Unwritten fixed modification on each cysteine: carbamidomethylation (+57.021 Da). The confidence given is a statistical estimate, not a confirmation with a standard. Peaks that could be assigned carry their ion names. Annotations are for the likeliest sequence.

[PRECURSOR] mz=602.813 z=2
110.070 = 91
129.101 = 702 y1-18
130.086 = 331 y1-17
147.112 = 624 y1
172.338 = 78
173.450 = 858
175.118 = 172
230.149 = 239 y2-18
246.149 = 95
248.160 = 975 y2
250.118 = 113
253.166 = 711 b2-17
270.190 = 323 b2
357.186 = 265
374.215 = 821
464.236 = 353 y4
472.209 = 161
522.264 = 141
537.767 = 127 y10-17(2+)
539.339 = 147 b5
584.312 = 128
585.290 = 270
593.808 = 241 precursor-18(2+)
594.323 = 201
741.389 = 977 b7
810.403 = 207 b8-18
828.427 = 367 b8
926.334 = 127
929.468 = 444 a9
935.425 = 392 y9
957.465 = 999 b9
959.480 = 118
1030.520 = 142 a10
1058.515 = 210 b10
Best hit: LRPTASDSETK - 99%
Mods: none | Molecular formula: C49H85N15O20 | Share of listed intensity explained: 70% | Backbone bonds with an ion: 6 of 10 | Protein match: Uncharacterized protein (HMPREF0397_1222, D5RDD7) | Protein positions: 11-21 | Species: Fusobacterium nucleatum | Order not fixed by the main ion series: L1-R2, P3-A5, S6-D7

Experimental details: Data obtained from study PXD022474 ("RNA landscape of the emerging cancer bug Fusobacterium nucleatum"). The sample derives from Fusobacterium nucleatum subsp. nucleatum ATCC 23726. Conditions of this sample: strain: ATCC 23726. Protease for the digest: trypsin. MS2 spectra: HCD, acquired on Orbitrap Fusion.